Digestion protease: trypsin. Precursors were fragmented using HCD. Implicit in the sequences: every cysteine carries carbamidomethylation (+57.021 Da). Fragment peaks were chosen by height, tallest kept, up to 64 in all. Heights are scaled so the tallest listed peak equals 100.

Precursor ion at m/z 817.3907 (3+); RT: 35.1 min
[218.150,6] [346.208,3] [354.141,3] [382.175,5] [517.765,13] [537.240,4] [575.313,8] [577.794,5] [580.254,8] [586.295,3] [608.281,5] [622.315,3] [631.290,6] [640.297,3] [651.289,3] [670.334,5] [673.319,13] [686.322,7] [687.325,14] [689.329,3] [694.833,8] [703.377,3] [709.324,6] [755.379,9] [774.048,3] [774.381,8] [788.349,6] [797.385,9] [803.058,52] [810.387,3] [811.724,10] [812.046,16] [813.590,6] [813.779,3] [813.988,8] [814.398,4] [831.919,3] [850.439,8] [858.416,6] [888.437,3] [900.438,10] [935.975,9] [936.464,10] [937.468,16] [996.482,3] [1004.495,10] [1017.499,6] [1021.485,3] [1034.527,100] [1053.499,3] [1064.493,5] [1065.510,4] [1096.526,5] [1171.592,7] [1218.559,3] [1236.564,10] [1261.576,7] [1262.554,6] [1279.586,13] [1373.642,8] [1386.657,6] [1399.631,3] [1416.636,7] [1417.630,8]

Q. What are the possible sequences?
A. (carb)-SGPSAHAHLYSQHPSFQTQQAK (high, 99%)

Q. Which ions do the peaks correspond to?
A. y(2) at 218.150; y(3) at 346.208; b(4)-18 at 354.141; y(9)(2+) at 517.765; y(5) at 575.313; y(10)-17(2+) at 577.794; b(6) at 580.254; y(10)(2+) at 586.295; b(12)-18(2+) at 631.290; b(12)(2+) at 640.297; b(7) at 651.289; PSFQTQ internal at 689.329; y(6) at 703.377; y(21)(3+) at 774.048; b(8) at 788.349; parent-17(3+) at 811.724; y(14)(2+) at 831.919; y(7) at 850.439; y(15)(2+) at 900.438; y(16)(2+) at 935.975; y(8) at 937.468; y(17)(2+) at 1004.495; y(9)-17 at 1017.499; y(9) at 1034.527; b(10) at 1064.493; y(10) at 1171.592; b(12)-18 at 1261.576; b(12)-17 at 1262.554; b(12) at 1279.586; y(12) at 1386.657; b(13)-17 at 1399.631; b(13) at 1416.636; b(13)+i at 1417.630